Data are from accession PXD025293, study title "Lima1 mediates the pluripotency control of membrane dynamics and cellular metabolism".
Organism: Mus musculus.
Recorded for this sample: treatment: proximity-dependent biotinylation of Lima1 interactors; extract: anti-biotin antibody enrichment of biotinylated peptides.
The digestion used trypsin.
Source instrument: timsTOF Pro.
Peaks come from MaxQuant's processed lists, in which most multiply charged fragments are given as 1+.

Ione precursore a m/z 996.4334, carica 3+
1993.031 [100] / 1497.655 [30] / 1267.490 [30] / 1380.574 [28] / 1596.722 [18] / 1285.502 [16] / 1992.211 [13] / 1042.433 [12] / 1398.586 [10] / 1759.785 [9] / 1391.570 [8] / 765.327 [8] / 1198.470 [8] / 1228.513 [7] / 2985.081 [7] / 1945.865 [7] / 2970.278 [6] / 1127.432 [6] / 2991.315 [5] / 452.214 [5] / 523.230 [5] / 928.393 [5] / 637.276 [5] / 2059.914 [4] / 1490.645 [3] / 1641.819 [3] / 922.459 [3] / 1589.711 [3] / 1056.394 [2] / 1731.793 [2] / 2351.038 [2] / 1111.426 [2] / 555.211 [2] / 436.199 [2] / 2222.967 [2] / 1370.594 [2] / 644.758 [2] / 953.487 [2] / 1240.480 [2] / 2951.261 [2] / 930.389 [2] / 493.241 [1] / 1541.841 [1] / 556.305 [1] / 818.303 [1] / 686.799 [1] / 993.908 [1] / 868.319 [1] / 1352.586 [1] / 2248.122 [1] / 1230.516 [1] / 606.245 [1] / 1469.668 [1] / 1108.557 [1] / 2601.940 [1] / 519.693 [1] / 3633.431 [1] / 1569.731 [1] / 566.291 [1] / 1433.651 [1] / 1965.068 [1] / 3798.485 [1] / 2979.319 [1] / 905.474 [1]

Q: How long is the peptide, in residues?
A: 26 residues long.

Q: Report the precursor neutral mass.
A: A neutral mass of 2986.278 Da follows from (m/z − 1.00728) × 3.

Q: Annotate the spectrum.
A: 436.199 y3, 523.230 y4, 637.276 y5, 765.327 y6, 928.393 y7, 1042.433 y8, 1228.513 y9, 1391.570 y10, 1490.645 y11, 1589.711 y12, 868.319 b8, 1056.394 b10, 1127.432 b11, 1198.470 b12, 1285.502 b13, 1398.586 b14, 1497.655 b15, 1596.722 b16, 1759.785 b17, 1945.865 b18, 2059.914 b19, 2222.967 b20, 2351.038 b21, 606.245 y9-NH3^2, 519.693 b10-H2O^2, 555.211 b11-H2O^2, 1267.490 b13-H2O, 1380.574 b14-H2O, 1433.651 b15-CH4SO, 1370.594 a14, 1469.668 a15, 1731.793 a17

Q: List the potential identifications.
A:
* HHC(cam)GM(ox)GTASTAASIVVYWNYQNSTC(cam)R	98%

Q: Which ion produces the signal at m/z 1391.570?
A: You are looking at y10 at m/z 1391.570, which corresponds to the last 10 residues (YWNYQNSTCR), charge 1+.